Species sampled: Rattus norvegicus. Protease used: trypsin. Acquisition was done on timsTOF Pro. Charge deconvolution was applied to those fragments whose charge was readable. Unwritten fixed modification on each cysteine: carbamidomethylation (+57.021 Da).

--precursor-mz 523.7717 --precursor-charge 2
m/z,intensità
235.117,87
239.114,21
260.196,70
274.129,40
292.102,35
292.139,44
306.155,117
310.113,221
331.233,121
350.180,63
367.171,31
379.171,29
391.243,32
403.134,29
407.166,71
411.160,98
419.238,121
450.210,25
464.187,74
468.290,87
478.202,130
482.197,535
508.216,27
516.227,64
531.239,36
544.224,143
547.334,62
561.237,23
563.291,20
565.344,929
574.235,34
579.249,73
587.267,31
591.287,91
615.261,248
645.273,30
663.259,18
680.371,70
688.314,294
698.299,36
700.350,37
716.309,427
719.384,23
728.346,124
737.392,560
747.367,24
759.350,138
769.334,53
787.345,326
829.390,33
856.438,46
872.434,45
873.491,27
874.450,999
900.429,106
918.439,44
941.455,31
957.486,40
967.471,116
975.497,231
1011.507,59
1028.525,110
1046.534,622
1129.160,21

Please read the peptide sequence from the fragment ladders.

A neutral mass of 1045.529 Da follows from the precursor at m/z 523.7717 with charge 2+.

Reading the y ions from the C-terminus, with water plus a proton (19.018) as the start:
y2 260.196: +241.178 = a gap consistent with K + L/I
y3 331.233: +71.037 = A
y4 468.290: +137.057 = H
y5 565.344: +97.054 = P
y6 680.371: +115.027 = D
y7 737.392: +57.021 = G
y8 874.450: +137.058 = H
y9 975.497: +101.047 = T
Going from the last y ion to the whole peptide (MH+): 71.04 = A

Reading from the N-terminal end, the b series starts at a proton (1.007):
b 367.171: +366.164 = a gap that this step does not resolve
b 482.197: +115.026 = D
b 579.249: +97.052 = P
b 716.309: +137.060 = H
b 787.345: +71.036 = A
b 900.429: +113.084 = L/I
From the final b ion to the whole peptide (MH+ minus water): 128.10 = K

Peptide: ATHGDPHALK | calculated mass: 1045.530 Da. Telling L from I takes more than these masses.

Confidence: very high, 99%
Matched peaks: 260.196 y(2) | 331.233 y(3) | 468.290 y(4) | 565.344 y(5) | 680.371 y(6) | 737.392 y(7) | 874.450 y(8) | 975.497 y(9) | 367.171 b(4) | 482.197 b(5) | 579.249 b(6) | 716.309 b(7) | 787.345 b(8) | 900.429 b(9) | 719.384 y(7)-H2O | 856.438 y(8)-H2O | 957.486 y(9)-H2O | 292.139 b(3)-H2O | 464.187 b(5)-H2O | 561.237 b(6)-H2O | 698.299 b(7)-H2O | 769.334 b(8)-H2O | 688.314 a(7) | 759.350 a(8) | 872.434 a(9) | 1046.534 precursor | 235.117 internal-PH | 239.114 internal-TH | 306.155 internal-PHA | 310.113 internal-HGD | 407.166 internal-HGDP | 411.160 internal-THGD | 419.238 internal-PHAL